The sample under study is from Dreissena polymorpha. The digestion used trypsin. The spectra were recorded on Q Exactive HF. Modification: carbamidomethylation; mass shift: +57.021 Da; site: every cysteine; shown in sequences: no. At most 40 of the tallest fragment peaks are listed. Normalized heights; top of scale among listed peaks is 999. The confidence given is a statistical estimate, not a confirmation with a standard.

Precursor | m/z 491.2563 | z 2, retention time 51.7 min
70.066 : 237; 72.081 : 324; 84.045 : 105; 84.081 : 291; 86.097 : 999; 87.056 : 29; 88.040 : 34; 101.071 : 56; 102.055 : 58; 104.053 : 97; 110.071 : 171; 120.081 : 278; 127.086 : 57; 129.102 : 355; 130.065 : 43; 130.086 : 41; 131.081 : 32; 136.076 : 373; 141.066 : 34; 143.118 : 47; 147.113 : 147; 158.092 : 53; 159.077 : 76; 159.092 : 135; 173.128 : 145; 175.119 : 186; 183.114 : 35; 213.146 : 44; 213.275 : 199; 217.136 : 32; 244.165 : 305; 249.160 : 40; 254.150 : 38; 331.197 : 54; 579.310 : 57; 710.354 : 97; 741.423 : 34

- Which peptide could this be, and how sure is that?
  ASLMTFSPK - 99%

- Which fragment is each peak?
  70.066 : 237 [P immonium]; 72.081 : 324 [unknown]; 84.045 : 105 [unknown]; 84.081 : 291 [K-NH3 immonium]; 86.097 : 999 [L/I immonium]; 87.056 : 29 [unknown]; 88.040 : 34 [unknown]; 101.071 : 56 [unknown]; 102.055 : 58 [unknown]; 104.053 : 97 [M immonium]; 110.071 : 171 [unknown]; 120.081 : 278 [F immonium]; 127.086 : 57 [unknown]; 129.102 : 355 [y1-H2O+]; 130.065 : 43 [unknown]; 130.086 : 41 [y1-NH3+]; 131.081 : 32 [a2+]; 136.076 : 373 [unknown]; 141.066 : 34 [b2-H2O+]; 143.118 : 47 [unknown]; 147.113 : 147 [y1+]; 158.092 : 53 [unknown]; 159.077 : 76 [b2+]; 159.092 : 135 [unknown]; 173.128 : 145 [unknown]; 175.119 : 186 [unknown]; 183.114 : 35 [unknown]; 213.146 : 44 [unknown]; 213.275 : 199 [unknown]; 217.136 : 32 [unknown]; 244.165 : 305 [y2+]; 249.160 : 40 [unknown]; 254.150 : 38 [b3-H2O+]; 331.197 : 54 [y3+]; 579.310 : 57 [y5+]; 710.354 : 97 [y6+]; 741.423 : 34 [unknown]

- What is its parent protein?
  Eukaryotic translation initiation factor 2A (DPMN_134708, A0A9D4G2I4), residues 75 to 83.

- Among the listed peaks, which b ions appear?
  b2.

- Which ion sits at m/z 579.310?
  That's y5+ at m/z 579.310, in other words the last 5 residues (TFSPK), charge 1+.